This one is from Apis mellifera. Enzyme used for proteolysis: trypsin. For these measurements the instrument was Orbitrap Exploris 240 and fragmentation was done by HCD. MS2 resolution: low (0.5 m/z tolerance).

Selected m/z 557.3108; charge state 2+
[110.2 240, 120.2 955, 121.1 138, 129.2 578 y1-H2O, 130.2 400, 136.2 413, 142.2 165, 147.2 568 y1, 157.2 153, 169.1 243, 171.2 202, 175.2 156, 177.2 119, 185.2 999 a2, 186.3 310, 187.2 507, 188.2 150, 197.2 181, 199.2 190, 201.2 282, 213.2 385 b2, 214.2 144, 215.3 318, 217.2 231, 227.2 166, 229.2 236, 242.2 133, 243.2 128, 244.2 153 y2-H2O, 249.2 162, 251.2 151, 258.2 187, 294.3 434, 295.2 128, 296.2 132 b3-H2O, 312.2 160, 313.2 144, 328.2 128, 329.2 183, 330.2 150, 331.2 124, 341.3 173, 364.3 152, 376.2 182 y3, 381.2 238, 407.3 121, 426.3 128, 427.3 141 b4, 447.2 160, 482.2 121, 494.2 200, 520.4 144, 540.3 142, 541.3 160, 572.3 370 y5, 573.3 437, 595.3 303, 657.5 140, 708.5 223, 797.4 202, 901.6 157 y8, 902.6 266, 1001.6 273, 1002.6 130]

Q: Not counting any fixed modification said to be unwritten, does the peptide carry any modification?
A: No modifications to list.

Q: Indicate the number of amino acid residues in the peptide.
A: It has 10 residues.

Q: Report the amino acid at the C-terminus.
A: It is lysine (K).

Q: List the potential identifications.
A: {"IVTLDPVNDK": "98%"}

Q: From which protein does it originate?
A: Membralin isoform X1 (LOC551846, A0A7M7RAB7), residues 314 to 323.

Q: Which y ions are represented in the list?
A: y1, y3, y5 and y8.

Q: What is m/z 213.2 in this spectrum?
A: m/z 213.2 represents b2, namely the first 2 residues (IV), charge 1+.

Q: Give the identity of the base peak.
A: Ion a2 is the peak at m/z 185.2: the first 2 residues (IV), charge 1+, minus CO.